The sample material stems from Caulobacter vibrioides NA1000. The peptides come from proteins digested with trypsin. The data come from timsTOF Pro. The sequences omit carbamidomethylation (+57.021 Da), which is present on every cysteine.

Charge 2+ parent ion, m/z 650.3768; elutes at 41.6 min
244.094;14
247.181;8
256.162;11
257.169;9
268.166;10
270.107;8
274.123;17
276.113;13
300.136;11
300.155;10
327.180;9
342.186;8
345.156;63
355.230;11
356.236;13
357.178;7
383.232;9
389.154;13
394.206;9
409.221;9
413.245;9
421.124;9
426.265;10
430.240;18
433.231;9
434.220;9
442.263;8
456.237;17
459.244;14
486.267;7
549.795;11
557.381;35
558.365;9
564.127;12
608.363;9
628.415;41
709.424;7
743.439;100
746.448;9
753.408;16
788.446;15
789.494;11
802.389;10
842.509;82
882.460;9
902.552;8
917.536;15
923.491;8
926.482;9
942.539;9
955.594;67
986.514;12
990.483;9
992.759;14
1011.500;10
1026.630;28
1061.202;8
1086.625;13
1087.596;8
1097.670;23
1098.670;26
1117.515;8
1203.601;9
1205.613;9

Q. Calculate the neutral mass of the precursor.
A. First m/z − 1.00728, then × 2: 1298.739 Da.

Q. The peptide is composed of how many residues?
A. Length: 13 residues.

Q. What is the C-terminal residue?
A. Arginine [R].

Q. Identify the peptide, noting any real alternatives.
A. AMAALVDAGLIVR (confidence 0.99)

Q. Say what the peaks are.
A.
mz,ion
557.38,y5
628.42,y6 +A
743.44,y7 +D
842.51,y8 +V
955.59,y9 +L
1026.63,y10 +A
1097.67,y11 +A
274.12,b3 +AMA
345.16,b4 +A
413.25,y8-NH3²⁺
244.09,int. DAG
357.18,int. DAGL
1098.67,y11 M+1